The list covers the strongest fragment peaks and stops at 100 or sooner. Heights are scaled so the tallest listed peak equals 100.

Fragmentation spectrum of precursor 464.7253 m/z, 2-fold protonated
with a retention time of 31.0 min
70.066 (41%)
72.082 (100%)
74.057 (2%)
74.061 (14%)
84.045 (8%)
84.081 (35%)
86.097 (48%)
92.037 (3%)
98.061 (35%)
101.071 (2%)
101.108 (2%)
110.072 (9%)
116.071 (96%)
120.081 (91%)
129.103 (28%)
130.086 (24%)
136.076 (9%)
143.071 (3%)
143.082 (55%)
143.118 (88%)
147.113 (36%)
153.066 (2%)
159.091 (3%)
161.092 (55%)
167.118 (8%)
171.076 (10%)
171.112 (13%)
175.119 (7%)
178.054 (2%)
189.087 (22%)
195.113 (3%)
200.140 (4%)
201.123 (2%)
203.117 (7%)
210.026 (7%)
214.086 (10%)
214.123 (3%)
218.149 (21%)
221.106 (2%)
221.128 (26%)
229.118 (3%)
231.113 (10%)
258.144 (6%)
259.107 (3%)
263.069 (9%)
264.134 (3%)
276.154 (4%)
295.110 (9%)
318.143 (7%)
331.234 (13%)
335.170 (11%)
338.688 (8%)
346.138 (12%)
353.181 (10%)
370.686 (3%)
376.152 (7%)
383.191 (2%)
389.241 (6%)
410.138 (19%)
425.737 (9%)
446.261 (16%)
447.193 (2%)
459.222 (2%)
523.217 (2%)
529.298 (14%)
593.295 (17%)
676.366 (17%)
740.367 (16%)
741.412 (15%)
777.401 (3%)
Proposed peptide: STFM(+15.99)DLAK 0.99
Modifications: oxidation on M4
Share of listed intensity explained: 45%
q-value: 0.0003
Protein: Cytosolic carboxypeptidase 1 (AGTPBP1, Q9UPW5)
Position in protein: 492-499
Precursor neutral mass: 927.436 Da
Residues the ladder does not order: S1-T2
Fragment assignments: 147.11 [y1], 218.15 [y2], 331.23 [y3], 446.26 [y4], 593.30 [y5], 740.37 [y6], 370.69 [y6^2], 189.09 [b2], 129.10 [y1-18], 130.09 [y1-17], 200.14 [y2-18], 201.12 [y2-17], 529.30 [y5-64], 676.37 [y6-64], 338.69 [y6-64^2], 171.08 [b2-18], 318.14 [b3-18], 161.09 [a2], 376.15 [internal-M(+15.99)DL], 410.14 [internal-FM(+15.99)D], 447.19 [internal-M(+15.99)DLA], 74.06 [immonium T], 84.08 [immonium K-17], 86.10 [immonium L/I], 101.11 [immonium K], 120.08 [immonium F]

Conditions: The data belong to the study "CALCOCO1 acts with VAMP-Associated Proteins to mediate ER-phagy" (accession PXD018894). Species sampled: Homo sapiens. The sample: strain: Flp-In T-REx HEK293; material: cell lysate; genotype: stable expression of EGFP-CALCOCO1; treatment: bait: EGFP-CALCOCO1; extract: GFP immunoprecipitate. Protease: trypsin. The measurements used Q Exactive as the mass spectrometer and HCD for fragmentation.